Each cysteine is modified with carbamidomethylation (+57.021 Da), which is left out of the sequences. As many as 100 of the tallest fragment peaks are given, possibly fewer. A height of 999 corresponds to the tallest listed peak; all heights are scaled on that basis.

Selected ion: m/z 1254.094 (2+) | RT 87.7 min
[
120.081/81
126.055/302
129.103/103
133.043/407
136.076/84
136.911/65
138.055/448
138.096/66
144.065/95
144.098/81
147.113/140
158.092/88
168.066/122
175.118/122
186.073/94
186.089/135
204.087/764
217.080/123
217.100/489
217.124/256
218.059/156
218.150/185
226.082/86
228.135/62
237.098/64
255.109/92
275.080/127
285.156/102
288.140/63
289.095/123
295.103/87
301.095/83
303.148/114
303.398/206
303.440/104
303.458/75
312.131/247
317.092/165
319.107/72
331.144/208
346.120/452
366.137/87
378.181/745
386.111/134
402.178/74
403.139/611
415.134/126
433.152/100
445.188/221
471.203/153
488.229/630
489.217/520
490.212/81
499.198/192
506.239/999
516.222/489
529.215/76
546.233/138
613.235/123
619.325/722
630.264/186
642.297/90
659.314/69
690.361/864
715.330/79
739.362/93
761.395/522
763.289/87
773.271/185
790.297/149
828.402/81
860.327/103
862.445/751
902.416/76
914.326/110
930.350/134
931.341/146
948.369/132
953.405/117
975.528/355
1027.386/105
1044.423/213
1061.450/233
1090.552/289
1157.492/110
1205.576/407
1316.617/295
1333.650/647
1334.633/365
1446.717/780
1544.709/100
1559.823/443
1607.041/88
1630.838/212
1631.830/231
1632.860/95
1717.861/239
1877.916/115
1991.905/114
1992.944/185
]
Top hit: NACGINCSALLQDDITAAIQCAK (confidence 99%)
Formula: C101H171N31O37S3
Share of listed intensity explained: 69%
Bond coverage: 21 of 22
Observed mass: 2506.173 Da
Residues the ladder does not order: N1-A2
Fragment matches: y1 +K 147.113, y2 +A 218.150, y3 +C 378.181, y4 +Q 506.239, y5 +I 619.325, y6 +A 690.361, y7 +A 761.395, y8 +T 862.445, y9 +I 975.528, y10 +D 1090.552, y11 +D 1205.576, y12 +Q 1333.650, y13 +L 1446.717, y14 +L 1559.823, y15 +A 1630.838, y16 +S 1717.861, y17 +C 1877.916, b2 +NA 186.089, b3 +C 346.120, b4 +G 403.139, b5 +I 516.222, b6 +N 630.264, b7 +C 790.297, b9 +SA 948.369, b10 +L 1061.450, y1-H2O 129.103, y4-H2O 488.229, y4-NH3 489.217, y12-NH3 1316.617, b4-NH3 386.111, b5-NH3 499.198, b6-NH3 613.235, b7-NH3 773.271, b9-H2O 930.350, b9-NH3 931.341, b10-NH3 1044.423, b11-NH3 1157.492, a2 158.092, int. CG 218.059, int. IN 228.135, int. NC 275.080, int. GIN 285.156, int. QC 289.095, int. CSA-H2O 301.095, int. CSA 319.107, int. CGI 331.144, int. IQC 402.178, int. NCSA 433.152, int. CGIN 445.188, imm(C(cam)) 133.043, y15 M+1 1631.830

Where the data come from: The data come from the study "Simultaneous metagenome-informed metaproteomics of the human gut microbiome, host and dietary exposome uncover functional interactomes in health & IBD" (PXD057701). The study covers Homo sapiens and Mus musculus. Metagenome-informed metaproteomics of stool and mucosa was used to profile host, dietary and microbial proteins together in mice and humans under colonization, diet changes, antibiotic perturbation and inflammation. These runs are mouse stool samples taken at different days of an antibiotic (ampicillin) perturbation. Digested with trypsin. The method of fragmentation was HCD.